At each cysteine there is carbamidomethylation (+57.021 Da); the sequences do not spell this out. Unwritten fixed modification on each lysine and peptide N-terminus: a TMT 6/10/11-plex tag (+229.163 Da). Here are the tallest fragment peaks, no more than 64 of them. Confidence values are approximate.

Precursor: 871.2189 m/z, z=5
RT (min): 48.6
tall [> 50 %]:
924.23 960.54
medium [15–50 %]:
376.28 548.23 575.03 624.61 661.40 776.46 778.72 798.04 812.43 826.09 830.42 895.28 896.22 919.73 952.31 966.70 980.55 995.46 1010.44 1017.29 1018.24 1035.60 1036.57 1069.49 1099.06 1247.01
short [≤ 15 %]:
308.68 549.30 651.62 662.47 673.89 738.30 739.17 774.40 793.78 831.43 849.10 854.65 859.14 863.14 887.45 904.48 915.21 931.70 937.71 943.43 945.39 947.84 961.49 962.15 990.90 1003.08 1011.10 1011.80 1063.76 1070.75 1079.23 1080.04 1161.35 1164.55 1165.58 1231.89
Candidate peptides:
1) RDDSNESDVVESLDEIYHTGTFAQIHEMQDLGDK: 99%
Formula: C179[13C]8H289N47[15N]2O68S
Error: -0.3 ppm
Explained intensity: 31%
Bond coverage: 16 of 33
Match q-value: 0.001
Fragment ions: 308.68 b(3) 2+, 376.28 y(1), 548.23 y(3), 549.30 y(3) isotope, 575.03 b(8) 2+, 661.40 y(4), 662.47 y(4) isotope, 673.89 b(10) 2+, 738.30 b(11) 2+, 774.40 y(18) 3+, 776.46 y(5), 778.72 b(18) 3+, 896.22 b(14) 2+, 904.48 y(6), 960.54 b(15) 2+, 1003.08 y(24) 3+, 1035.60 y(7), 1079.23 y(17) 2+, 1164.55 y(8)

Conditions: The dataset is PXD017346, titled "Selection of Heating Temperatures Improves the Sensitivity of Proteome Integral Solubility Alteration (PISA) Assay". The biological source of the sample is Homo sapiens. Conditions of this sample: material: cell line lysate. Peptides were produced with trypsin as the protease. Setup: Orbitrap Fusion, CID. Fragment m/z values are accurate only to about 0.5.